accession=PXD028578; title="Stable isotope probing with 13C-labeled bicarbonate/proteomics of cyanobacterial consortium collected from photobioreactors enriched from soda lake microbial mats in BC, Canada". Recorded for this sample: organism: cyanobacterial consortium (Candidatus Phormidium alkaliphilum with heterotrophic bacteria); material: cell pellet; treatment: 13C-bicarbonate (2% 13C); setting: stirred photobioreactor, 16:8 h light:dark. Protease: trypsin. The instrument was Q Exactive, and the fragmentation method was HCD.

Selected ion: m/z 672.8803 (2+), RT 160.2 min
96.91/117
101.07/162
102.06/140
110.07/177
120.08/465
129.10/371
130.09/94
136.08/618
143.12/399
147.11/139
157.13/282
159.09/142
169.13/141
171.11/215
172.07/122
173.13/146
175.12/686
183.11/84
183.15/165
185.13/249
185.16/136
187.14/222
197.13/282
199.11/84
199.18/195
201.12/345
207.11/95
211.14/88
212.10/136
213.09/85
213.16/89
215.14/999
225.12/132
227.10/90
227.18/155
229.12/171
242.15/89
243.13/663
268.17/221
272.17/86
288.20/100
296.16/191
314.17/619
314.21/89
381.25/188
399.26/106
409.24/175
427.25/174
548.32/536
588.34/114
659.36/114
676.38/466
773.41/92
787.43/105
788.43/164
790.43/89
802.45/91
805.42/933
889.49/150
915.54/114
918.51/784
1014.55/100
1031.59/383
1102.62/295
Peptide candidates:
1) ELALLEQPYIR (0.99)
PTMs: none
Chemical formula: C62H101N15O18
Precursor error: +0.9 ppm
Matched intensity: 59%
Bond coverage: 8 of 10
Stretches of unproven order: E1-L2, P8-Y9
Peaks accounted for:
96.91/117 "unassigned"
101.07/162 "immonium Q"
102.06/140 "a1"
110.07/177 "unassigned"
120.08/465 "unassigned"
129.10/371 "unassigned"
130.09/94 "unassigned"
136.08/618 "immonium Y"
143.12/399 "unassigned"
147.11/139 "unassigned"
157.13/282 "LA-CO internal"
159.09/142 "unassigned"
169.13/141 "unassigned"
171.11/215 "unassigned"
172.07/122 "unassigned"
173.13/146 "unassigned"
175.12/686 "y1"
183.11/84 "unassigned"
183.15/165 "unassigned"
185.13/249 "LA internal"
185.16/136 "unassigned"
187.14/222 "unassigned"
197.13/282 "unassigned"
199.11/84 "unassigned"
199.18/195 "LL-CO internal"
201.12/345 "unassigned"
207.11/95 "unassigned"
211.14/88 "unassigned"
212.10/136 "unassigned"
213.09/85 "unassigned"
213.16/89 "unassigned"
215.14/999 "a2"
225.12/132 "b2-H2O"
227.10/90 "unassigned"
227.18/155 "LL internal"
229.12/171 "unassigned"
242.15/89 "unassigned"
243.13/663 "b2"
268.17/221 "unassigned"
272.17/86 "unassigned"
288.20/100 "y2"
296.16/191 "b3-H2O"
314.17/619 "b3"
314.21/89 "unassigned"
381.25/188 "unassigned"
399.26/106 "a4"
409.24/175 "b4-H2O"
427.25/174 "b4"
548.32/536 "y4"
588.34/114 "unassigned"
659.36/114 "y5-NH3"
676.38/466 "y5"
773.41/92 "unassigned"
787.43/105 "unassigned"
788.43/164 "unassigned"
790.43/89 "unassigned"
802.45/91 "unassigned"
805.42/933 "y6"
889.49/150 "unassigned"
915.54/114 "unassigned"
918.51/784 "y7"
1014.55/100 "unassigned"
1031.59/383 "y8"
1102.62/295 "y9"